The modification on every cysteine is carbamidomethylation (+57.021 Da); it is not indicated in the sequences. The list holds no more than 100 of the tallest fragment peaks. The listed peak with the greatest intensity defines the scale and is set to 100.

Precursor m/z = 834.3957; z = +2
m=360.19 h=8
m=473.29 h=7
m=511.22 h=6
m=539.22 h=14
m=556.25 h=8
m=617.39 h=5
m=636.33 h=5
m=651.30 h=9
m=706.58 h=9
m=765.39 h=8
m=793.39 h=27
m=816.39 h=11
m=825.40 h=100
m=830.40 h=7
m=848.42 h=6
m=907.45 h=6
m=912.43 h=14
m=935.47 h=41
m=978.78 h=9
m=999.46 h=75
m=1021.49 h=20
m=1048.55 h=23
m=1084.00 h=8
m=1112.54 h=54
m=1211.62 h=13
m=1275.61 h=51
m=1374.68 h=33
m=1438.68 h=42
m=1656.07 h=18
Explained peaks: 473.29 = y4; 511.22 = internal YLSM[Oxidation]; 539.22 = b4-NH3; 556.25 = b4; 636.33 = y5; 765.39 = y6; 825.40 = precursor-H2O 2+; 912.43 = y7; 935.47 = y8-CH4SO; 999.46 = y8; 1048.55 = y9-CH4SO; 1112.54 = y9; 1211.62 = y10-CH4SO; 1275.61 = y10; 1374.68 = y11-CH4SO; 1438.68 = y11
Proposed sequence: QTYYLSM[Oxidation]EYLQGR
Estimated confidence: 99%
Modifications: oxidation on M7
Formula: C74H110N18O24S
Calculated mass: 1666.7661 Da
Precursor mass error: +6.4 ppm
Cleavages seen: 8 of 12
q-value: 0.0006

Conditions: Organism(s): Arabidopsis thaliana. The digesting enzyme was trypsin. Mass spectrometer: Q Exactive.